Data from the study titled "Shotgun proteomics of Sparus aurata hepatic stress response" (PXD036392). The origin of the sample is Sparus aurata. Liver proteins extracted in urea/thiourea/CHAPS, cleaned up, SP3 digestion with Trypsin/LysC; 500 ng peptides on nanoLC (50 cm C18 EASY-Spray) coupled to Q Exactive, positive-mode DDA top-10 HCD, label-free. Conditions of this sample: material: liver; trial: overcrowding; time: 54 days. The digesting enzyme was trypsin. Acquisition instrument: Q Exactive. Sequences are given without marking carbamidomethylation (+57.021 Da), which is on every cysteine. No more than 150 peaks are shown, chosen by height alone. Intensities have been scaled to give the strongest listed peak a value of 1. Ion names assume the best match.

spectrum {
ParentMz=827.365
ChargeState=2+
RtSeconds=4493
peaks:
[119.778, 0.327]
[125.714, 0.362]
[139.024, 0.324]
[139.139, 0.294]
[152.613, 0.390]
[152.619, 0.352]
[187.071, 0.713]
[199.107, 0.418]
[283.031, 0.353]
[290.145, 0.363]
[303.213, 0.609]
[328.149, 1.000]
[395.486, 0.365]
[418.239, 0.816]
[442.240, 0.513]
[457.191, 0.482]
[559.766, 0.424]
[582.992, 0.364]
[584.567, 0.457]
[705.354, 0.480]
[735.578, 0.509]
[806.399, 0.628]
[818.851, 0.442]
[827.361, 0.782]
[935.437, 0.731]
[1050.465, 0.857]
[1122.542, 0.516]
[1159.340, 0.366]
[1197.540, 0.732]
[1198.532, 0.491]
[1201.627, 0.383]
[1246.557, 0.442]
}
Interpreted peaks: int GE (187.071) | b2 (199.107) | y2 (303.213) | b3 (328.149) | y3 (418.239) | b4 (457.191) | y6 (705.354) | y7 (806.399) | precursor-NH3++ (818.851) | precursor++ (827.361) | y8 (935.437) | y9 (1050.465) | y10 (1197.540)
ID: (fo)-LGEEFDETTADDRK, 0.90
Molecular formula: C68H104N18O30
Monoisotopic mass: 1652.7166 Da
Observed mass: 1652.715 Da
Residues whose order the peaks leave open: L1-G2, T9-D11, R13-K14